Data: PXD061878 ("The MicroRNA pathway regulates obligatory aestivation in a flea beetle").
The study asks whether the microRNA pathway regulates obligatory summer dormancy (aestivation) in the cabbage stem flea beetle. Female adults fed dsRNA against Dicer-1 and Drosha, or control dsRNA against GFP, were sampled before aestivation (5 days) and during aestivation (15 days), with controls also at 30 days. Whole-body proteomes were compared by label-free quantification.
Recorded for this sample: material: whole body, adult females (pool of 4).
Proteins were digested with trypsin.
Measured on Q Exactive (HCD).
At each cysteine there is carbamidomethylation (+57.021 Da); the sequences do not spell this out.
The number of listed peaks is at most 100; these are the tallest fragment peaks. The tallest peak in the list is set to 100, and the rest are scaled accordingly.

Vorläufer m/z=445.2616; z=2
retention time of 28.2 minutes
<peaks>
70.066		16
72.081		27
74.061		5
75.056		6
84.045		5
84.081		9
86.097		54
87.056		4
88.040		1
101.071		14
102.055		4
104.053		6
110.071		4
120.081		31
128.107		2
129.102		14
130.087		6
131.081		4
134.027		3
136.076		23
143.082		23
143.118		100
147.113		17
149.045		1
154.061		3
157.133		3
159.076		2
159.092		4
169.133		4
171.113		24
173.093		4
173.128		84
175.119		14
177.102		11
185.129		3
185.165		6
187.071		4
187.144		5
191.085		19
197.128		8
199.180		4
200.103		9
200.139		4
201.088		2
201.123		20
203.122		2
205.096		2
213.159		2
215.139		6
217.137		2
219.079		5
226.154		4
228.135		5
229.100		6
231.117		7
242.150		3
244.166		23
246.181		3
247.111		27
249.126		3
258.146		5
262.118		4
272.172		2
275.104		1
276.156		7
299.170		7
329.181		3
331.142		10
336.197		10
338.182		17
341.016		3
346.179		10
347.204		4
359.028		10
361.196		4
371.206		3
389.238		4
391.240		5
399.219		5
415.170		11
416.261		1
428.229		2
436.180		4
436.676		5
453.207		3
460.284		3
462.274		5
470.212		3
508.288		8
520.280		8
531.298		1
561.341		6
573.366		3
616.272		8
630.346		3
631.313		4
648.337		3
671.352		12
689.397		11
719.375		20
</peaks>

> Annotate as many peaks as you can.
147.113 is y1 | 244.166 is y2 | 391.240 is y3 | 462.274 is y4 | 561.341 is y5 | 689.397 is y6 | 201.123 is b2 | 329.181 is b3 | 129.102 is y1-H2O | 130.087 is y1-NH3 | 226.154 is y2-H2O | 74.061 is a1 | 173.128 is a2 | 299.170 is int. QVA | 70.066 is immonium P | 72.081 is immonium V | 84.045 is immonium Q-NH3 | 84.081 is immonium K-NH3 | 101.071 is immonium Q | 120.081 is immonium F

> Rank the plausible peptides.
TVQVAFPK, confident, 99%

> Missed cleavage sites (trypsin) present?
Zero.

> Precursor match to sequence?
Theory gives m/z 445.2607; the error is then +2.0 ppm.

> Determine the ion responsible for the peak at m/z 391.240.
The annotation at m/z 391.240 is y3, which stands for the last 3 residues (FPK), charge 1+.

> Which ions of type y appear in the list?
y1, y2, y3, y4, y5 and y6.